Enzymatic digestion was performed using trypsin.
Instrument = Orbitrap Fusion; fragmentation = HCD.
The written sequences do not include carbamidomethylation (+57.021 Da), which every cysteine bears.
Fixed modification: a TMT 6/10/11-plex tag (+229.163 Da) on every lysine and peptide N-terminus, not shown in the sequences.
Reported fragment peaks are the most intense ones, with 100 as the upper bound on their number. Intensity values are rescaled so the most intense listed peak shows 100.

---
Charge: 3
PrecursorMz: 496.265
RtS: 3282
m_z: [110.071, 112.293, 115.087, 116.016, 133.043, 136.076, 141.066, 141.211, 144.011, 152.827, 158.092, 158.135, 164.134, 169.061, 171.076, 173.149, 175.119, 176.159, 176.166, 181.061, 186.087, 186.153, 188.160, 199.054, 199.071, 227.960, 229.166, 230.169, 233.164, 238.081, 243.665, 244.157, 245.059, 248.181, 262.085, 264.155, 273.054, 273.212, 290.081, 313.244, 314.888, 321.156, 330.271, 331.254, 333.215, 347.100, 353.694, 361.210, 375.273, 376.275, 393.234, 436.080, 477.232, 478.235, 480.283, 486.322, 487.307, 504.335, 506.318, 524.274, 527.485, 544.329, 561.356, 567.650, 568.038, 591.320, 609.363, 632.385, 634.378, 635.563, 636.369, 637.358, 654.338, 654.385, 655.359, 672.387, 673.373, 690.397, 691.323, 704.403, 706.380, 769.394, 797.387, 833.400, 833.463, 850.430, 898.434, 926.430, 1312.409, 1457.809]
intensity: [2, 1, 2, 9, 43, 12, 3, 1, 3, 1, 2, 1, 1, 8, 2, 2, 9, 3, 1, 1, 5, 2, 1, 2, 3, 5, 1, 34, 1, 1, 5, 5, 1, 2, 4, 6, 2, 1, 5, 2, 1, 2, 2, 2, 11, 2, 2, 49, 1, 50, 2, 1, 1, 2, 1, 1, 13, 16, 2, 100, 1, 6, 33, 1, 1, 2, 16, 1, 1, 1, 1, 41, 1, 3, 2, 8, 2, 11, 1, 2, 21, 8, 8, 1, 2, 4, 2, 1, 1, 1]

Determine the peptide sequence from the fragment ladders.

A neutral mass of 1485.773 Da follows from the precursor at m/z 496.265 with charge 3+.

For the y series, read from the C-terminus and start from water plus a proton (19.018):
y1 376.275: +357.257 = K(+229.16)
y2 504.335: +128.060 = Q
y3 561.356: +57.021 = G
y4 690.397: +129.041 = E
y5 850.430: +160.033 = C(+57.02)
Last y ion to whole peptide (MH+): 636.35 = an unread stretch

b ions: N-terminus first, starting mass one proton (1.007):
b1 361.210: +360.203 = M with the terminal +229.16
b2 524.274: +163.064 = Y
b3 637.358: +113.084 = L/I
b4 797.387: +160.029 = C(+57.02)
b5 926.430: +129.043 = E
Delta (MH+ - H2O - last b): 542.34 = an unread stretch

The peptide assignment is MYICEGQK, for which the calculated mass is 1485.773 Da. Telling L from I takes more than these masses.

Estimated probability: 99%
Assigned peaks:
mz,ion
133.043,immonium C(cam)
136.076,immonium Y
158.092,int(GQ-CO)
186.087,int(GQ)
230.169,tag ion
244.157,y2-NH3++
262.085,int(CE-CO)
290.081,int(CE)
333.215,a1+
347.100,int(CEG)
361.210,b1+
376.275,y1+
486.322,y2-H2O+
487.307,y2-NH3+
504.335,y2+
524.274,b2+
544.329,y3-NH3+
561.356,y3+
609.363,a3+
637.358,b3+
672.387,y4-H2O+
673.373,y4-NH3+
690.397,y4+
769.394,a4+
797.387,b4+
833.400,y5-NH3+
850.430,y5+
898.434,a5+
926.430,b5+